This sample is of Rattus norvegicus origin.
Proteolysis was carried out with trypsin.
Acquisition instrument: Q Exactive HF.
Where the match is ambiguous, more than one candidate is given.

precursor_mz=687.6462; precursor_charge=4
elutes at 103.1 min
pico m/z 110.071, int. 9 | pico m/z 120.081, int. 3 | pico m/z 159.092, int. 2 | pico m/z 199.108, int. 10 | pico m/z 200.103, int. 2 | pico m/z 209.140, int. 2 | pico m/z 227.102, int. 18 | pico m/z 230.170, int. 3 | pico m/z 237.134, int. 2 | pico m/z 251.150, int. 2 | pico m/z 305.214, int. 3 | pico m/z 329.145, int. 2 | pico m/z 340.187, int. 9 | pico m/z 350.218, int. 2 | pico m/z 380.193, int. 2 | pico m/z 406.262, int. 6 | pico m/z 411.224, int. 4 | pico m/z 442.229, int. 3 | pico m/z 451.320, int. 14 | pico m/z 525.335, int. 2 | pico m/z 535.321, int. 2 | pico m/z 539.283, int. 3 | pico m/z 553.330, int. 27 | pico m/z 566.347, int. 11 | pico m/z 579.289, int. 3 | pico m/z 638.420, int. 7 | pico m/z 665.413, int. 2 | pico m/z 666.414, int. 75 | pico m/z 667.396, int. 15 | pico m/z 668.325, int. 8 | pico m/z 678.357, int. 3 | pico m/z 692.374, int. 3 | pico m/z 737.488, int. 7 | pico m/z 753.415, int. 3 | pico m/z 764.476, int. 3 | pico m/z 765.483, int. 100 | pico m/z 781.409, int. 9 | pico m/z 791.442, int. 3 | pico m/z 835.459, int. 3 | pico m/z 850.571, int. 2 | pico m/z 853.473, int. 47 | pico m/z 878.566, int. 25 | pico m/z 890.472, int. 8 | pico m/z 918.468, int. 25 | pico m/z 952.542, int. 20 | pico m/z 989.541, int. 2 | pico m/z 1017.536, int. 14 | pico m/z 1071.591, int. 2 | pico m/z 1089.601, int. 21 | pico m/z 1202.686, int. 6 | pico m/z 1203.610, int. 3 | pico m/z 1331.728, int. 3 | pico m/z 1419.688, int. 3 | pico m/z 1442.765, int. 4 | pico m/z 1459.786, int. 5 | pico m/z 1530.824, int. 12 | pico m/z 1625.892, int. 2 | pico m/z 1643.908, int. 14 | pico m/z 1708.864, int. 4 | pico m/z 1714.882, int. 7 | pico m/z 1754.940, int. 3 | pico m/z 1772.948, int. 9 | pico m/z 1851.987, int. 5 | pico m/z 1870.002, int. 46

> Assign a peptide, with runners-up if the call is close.
1) [TMTpro]-TFLVIPELAQELHVWTDK[TMTpro]: very high, 99%

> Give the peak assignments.
- b4, 765.483
- b3, 666.414
- y4, 853.473
- y13, 1870.002
- b2, 553.330
- b5, 878.566
- y6, 1089.601
- y5, 952.542
- int(PE), 227.102
- y3, 667.396
- y11, 1643.908
- y1, 451.320
- y10, 1530.824
- y2, 566.347
- int(PE-CO), 199.108
- imm. H, 110.071
- int(IPE), 340.187
- y12, 1772.948
- int(PELAQE), 668.325
- a3, 638.420
- a4, 737.488
- y7, 1202.686
- b1, 406.262
- y13-H2O, 1851.987
- y9, 1459.786
- y9-NH3, 1442.765
- int(PELA), 411.224
- y4-H2O, 835.459
- imm. F, 120.081
- int(PELAQ), 539.283
- y12-H2O, 1754.940
- y8, 1331.728
- cleaved tag, 305.214
- int(ELAQ), 442.229
- imm. W, 159.092
- int(HV), 237.134
- int(AQE), 329.145
- a2, 525.335
- int(LH), 251.150
- a5, 850.571
- y6-H2O, 1071.591
- int(HV-CO), 209.140
- int(LHV), 350.218
- int(AQ), 200.103
- int(ELH), 380.193
- b2-H2O, 535.321
- y11-H2O, 1625.892

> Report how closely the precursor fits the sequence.
We calculate m/z 687.6461, so the error is +0.1 ppm.

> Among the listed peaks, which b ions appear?
b1, b2, b3, b4 and b5.